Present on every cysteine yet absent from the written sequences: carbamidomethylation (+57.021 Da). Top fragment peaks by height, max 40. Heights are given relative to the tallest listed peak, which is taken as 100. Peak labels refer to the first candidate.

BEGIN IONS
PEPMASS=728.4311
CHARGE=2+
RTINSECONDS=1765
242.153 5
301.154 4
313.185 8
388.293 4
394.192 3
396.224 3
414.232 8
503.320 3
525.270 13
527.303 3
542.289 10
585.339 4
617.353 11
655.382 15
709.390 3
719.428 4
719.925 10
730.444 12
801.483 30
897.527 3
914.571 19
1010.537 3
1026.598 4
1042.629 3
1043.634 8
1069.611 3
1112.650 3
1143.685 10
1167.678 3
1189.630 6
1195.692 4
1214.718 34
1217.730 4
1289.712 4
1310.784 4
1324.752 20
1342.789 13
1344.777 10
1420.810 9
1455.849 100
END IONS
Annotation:
mz,ion
242.153,b(2)
301.154,internal QAT
313.185,b(3)
388.293,y(3)
396.224,b(4)-H2O
414.232,b(4)
503.320,y(4)
525.270,b(5)-NH3
542.289,b(5)
617.353,y(5)
655.382,b(6)
709.390,b(7)-NH3
719.428,precursor-H2O^2
719.925,precursor-NH3^2
730.444,y(6)
801.483,y(7)
897.527,y(8)-NH3
914.571,y(8)
1042.629,y(9)
1143.685,y(10)
1214.718,y(11)
1324.752,y(12)-H2O
1342.789,y(12)
1455.849,precursor
Possible identities:
  IQATQLALNDKLK, 0.99
PTMs: none; Molecular formula: C64H114N18O20; Error: +1.4 ppm; Explained intensity: 82%; Cleavages seen: 10 of 12; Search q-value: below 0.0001; Source protein: Iron complex outermembrane recepter protein (SAMN05444388_101738, A0A1M5H7Y5); Protein positions: 439-451; Precursor neutral mass: 1454.848 Da; Order not shown by the fragments: K11-K13

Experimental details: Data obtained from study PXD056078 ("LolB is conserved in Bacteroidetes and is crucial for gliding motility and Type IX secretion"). Source species: Flavobacterium johnsoniae. Digestion: trypsin. The instrument was timsTOF Pro.